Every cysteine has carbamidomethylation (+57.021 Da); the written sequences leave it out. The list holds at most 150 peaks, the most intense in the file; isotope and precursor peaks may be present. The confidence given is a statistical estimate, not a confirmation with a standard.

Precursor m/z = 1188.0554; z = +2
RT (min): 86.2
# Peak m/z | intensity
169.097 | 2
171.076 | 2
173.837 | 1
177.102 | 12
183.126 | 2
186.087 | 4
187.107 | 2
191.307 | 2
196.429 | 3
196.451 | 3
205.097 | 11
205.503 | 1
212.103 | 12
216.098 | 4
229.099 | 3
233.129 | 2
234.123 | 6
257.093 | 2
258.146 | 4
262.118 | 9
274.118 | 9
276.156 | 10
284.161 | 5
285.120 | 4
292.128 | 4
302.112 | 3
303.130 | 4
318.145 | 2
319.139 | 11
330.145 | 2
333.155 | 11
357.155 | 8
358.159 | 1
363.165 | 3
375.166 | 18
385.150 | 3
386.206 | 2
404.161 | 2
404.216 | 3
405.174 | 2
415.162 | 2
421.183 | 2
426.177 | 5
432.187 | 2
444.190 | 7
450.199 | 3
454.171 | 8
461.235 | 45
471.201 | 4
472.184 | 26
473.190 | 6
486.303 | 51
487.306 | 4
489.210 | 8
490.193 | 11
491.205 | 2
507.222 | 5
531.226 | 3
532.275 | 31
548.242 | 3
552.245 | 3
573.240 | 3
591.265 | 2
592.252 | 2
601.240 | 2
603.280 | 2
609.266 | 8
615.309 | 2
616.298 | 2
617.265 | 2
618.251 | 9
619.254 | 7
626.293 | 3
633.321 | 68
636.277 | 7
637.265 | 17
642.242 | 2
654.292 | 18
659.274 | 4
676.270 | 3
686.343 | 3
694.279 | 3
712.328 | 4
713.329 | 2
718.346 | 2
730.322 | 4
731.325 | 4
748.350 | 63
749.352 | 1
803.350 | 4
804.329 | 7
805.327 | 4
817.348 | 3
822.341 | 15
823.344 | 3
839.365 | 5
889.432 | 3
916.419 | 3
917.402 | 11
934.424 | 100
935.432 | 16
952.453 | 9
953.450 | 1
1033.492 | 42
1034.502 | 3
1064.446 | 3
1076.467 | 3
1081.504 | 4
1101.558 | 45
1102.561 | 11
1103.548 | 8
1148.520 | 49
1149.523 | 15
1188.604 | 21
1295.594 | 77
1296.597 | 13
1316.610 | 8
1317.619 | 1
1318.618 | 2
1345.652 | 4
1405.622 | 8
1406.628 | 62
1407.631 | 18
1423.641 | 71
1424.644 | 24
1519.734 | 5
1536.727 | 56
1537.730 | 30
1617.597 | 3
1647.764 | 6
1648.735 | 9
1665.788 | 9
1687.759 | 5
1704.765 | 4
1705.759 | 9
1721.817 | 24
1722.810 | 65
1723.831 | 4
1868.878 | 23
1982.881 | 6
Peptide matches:
1. GFSTNFGQIQFDVWDTAGQEK 99%
Elemental formula: C107H151N27O35
Calculated monoisotopic mass: 2374.0866 Da
Bonds covered: 16 of 20
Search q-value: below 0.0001
Fragment annotation:
934.424  y8+
1295.594  y11+
1423.641  y12+
633.321  y6+
748.350  y7+
1406.628  y12-NH3+
1536.727  y13+
1148.520  y10+
461.235  y4+
1033.492  y9+
532.275  y5+
1537.730  y13+ isotope
1721.817  y15+
1424.644  y12+ isotope
1868.878  y16+
1407.631  y12-NH3+ isotope
375.166  b4-H2O+
654.292  b6+
637.265  b6-NH3+
935.432  y8+ isotope
1149.523  y10+ isotope
822.341  b8-NH3+
1296.597  y11+ isotope
177.102  a2+
490.193  b5-NH3+
205.097  b2+
319.139  int NFG
917.402  y8-NH3+
333.155  int FGQ
276.156  y2+
952.453  b9+
262.118  int NF
274.118  b3-H2O+
489.210  b5-H2O+
1405.622  y12-H2O+
636.277  b6-H2O+
234.123  int NF-CO
1647.764  y14-NH3+
839.365  b8+
507.222  b5+
303.130  int STN
712.328  y12++
285.120  int STN-H2O
186.087  int GQ
1704.765  y15-NH3+
292.128  b3+
258.146  y2-H2O+
216.098  int TN
450.199  int FSTN
916.419  y8-H2O+
823.344  b8-NH3+ isotope
1034.502  y9+ isotope
694.279  b7-NH3+
302.112  int WD
363.165  int TNF
404.216  y3+
626.293  a6+
386.206  y3-H2O+
615.309  y6-H2O+
616.298  y6-NH3+
953.450  b9+ isotope
749.352  y7+ isotope

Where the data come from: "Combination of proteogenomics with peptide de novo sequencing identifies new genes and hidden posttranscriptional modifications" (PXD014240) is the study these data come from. Origin (species): Sordaria macrospora. Conditions of this sample: strain: R19027 (wild type); genotype: wild type; genome: PRJNA391581; material: mycelium; time: 7 days; medium: BMM liquid medium; method: trypsin digestion, pH 8. enzyme=trypsin.